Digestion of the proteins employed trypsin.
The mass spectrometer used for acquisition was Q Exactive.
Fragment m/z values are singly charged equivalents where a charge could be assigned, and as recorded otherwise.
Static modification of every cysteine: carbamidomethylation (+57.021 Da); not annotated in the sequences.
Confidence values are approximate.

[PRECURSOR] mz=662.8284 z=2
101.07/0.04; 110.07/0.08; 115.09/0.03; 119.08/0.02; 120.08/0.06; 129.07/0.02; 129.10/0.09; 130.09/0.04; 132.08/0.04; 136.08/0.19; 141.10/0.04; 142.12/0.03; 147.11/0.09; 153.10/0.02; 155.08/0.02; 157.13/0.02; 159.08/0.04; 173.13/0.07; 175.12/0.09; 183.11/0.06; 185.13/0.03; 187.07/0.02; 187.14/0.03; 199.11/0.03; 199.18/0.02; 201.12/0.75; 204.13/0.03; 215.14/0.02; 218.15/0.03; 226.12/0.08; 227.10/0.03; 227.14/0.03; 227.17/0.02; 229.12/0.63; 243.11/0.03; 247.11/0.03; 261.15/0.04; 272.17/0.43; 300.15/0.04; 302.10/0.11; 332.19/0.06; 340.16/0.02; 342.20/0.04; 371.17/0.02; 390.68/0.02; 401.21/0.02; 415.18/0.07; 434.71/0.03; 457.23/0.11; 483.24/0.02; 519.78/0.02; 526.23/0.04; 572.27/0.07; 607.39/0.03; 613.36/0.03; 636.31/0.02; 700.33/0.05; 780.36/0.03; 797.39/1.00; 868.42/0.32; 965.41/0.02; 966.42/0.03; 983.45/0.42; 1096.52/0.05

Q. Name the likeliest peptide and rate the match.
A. DLIDAPQNGEPR (firm)

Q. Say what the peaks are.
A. 101.07 (Imm-Q), 159.08 (int(DA-CO)), 175.12 (y(1)), 187.07 (int(DA)), 199.11 (int(EP-CO)), 199.18 (int(LI-CO)), 201.12 (a(2)), 226.12 (int(PQ)), 227.10 (int(EP)), 227.17 (int(LI)), 229.12 (b(2)), 243.11 (int(QN)), 272.17 (y(2)), 300.15 (int(IDA)), 340.16 (int(PQN)), 342.20 (b(3)), 390.68 (y(7)-NH3(2+)), 401.21 (y(3)), 434.71 (y(8)(2+)), 457.23 (b(4)), 526.23 (int(PQNGE)), 572.27 (y(5)), 700.33 (y(6)), 780.36 (y(7)-NH3), 797.39 (y(7)), 868.42 (y(8)), 966.42 (y(9)-NH3), 983.45 (y(9)), 1096.52 (y(10))

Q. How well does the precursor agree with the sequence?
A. Since the calculated m/z is 662.8282, the error works out to +0.3 ppm.

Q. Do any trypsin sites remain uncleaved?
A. No missed sites.

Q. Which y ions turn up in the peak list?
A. y1, y2, y3, y5, y6, y7, y8, y9 and y10.

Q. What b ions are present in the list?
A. b2, b3 and b4.